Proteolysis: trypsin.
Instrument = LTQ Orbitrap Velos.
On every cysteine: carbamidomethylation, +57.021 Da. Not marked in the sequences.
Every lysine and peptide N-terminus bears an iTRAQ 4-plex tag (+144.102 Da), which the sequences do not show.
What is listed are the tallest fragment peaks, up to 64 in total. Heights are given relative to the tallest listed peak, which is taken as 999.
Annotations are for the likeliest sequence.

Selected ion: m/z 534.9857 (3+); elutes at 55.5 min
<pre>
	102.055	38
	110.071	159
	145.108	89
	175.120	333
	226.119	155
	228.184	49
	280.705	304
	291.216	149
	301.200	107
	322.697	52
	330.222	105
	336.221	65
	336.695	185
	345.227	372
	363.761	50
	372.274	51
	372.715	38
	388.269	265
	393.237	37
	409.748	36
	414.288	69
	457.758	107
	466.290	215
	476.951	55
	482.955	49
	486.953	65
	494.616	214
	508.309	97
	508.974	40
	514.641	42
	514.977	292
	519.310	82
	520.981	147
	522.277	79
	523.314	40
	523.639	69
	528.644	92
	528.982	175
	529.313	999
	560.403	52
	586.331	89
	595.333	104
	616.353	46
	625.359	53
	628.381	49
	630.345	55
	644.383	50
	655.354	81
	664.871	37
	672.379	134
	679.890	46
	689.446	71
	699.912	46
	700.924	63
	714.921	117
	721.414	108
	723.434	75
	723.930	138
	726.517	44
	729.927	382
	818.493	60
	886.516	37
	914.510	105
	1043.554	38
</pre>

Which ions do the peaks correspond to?
529.313 (precursor-NH3³⁺), 345.227 (y4²⁺), 175.120 (y1), 280.705 (y3²⁺), 466.290 (y6²⁺), 336.695 (b4²⁺), 528.982 (precursor-H2O³⁺), 672.379 (b4), 714.921 (b9²⁺), 457.758 (b6²⁺), 914.510 (b6), 595.333 (y8²⁺), 145.108 (cleaved tag), 586.331 (y8-H2O²⁺), 655.354 (b4-NH3), 522.277 (b7²⁺), 689.446 (y4), 336.221 (y4-H2O²⁺), 818.493 (y5), 560.403 (y3), 644.383 (a4), 1043.554 (b7), 102.055 (imm(E)), 393.237 (b5²⁺), 886.516 (a6), 664.871 (y9-NH3²⁺), 409.748 (y5²⁺)

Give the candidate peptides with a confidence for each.
LREEIEELKR
Conf.: high

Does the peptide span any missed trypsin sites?
2, located after R2 and K9.